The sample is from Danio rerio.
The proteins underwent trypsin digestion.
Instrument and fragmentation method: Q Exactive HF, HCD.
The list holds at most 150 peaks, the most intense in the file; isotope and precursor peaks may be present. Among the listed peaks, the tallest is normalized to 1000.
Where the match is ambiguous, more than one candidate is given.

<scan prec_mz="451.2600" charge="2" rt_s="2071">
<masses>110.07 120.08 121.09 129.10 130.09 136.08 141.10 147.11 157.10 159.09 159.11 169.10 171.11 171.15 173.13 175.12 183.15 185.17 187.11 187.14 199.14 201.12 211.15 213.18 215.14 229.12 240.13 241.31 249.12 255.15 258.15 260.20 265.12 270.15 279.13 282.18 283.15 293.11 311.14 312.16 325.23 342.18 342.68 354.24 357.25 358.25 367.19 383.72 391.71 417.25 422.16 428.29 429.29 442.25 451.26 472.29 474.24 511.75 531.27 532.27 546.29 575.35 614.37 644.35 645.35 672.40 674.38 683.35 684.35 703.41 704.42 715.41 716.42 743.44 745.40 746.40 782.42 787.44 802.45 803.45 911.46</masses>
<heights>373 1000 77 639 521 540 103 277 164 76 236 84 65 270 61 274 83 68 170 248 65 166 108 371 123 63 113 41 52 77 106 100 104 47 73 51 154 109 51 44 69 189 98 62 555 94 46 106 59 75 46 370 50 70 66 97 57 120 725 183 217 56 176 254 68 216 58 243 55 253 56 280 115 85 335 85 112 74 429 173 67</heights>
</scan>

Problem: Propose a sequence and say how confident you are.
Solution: VSTWAPLK
P(correct): 0.99
Competing matches: -

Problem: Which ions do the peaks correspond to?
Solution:
- 129.10: y1-H2O
- 130.09: y1-NH3
- 147.11: y1
- 159.09: imm. W
- 159.11: a2
- 169.10: b2-H2O
- 187.11: b2
- 260.20: y2
- 270.15: b3-H2O
- 282.18: int APL
- 357.25: y3
- 358.25: y3 isotope
- 428.29: y4
- 429.29: y4 isotope
- 451.26: p²⁺
- 474.24: b4
- 614.37: y5
- 715.41: y6
- 716.42: y6 isotope
- 802.45: y7
- 803.45: y7 isotope
Apparently also in the isolation window: FYEEVHELER, charge 3, m/z 450.88; its peaks: y1 175.12, b2 311.14, y3 417.25, y4 546.29, y5 683.35, y6 782.42, y7 911.46